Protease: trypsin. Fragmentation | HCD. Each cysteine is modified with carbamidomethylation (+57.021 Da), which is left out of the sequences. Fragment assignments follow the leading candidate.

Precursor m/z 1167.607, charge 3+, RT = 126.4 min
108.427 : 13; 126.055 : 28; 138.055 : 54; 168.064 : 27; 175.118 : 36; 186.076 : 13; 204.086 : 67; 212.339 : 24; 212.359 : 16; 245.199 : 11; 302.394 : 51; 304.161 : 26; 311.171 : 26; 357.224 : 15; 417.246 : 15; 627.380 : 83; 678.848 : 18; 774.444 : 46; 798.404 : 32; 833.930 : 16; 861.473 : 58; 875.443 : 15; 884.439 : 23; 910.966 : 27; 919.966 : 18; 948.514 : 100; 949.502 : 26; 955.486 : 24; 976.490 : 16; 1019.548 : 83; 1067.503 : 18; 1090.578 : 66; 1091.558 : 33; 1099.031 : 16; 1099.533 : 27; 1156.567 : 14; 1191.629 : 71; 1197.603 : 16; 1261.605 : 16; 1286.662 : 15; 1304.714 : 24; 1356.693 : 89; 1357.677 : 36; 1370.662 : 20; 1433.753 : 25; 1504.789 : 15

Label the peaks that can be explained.
175.118 is y1, 304.161 is y2, 311.171 is internal-AAPA, 357.224 is b3, 417.246 is y3, 627.380 is y5, 678.848 is b16++, 774.444 is y6, 798.404 is b19++, 833.930 is b20++, 861.473 is y7, 875.443 is b21-H2O++, 884.439 is b21++, 910.966 is b22-H2O++, 919.966 is b22++, 948.514 is y8, 949.502 is y8 isotope, 955.486 is b23++, 1019.548 is y9, 1090.578 is y10, 1099.031 is b26++, 1099.533 is b26++ isotope, 1191.629 is y11, 1197.603 is b14-NH3, 1304.714 is y12, 1356.693 is b16, 1357.677 is b16 isotope, 1433.753 is y13, 1504.789 is y14

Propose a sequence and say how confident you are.
* SLRPGGSTGLGSGSAAPAAATAASAELTAASSFPLLER	almost certain

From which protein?
Serine/threonine-protein kinase LMTK1 (Aatk, Q80YE4, Mus musculus), residues 417 to 454.

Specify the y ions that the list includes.
y1, y2, y3, y5, y6, y7, y8, y9, y10, y11, y12, y13 and y14.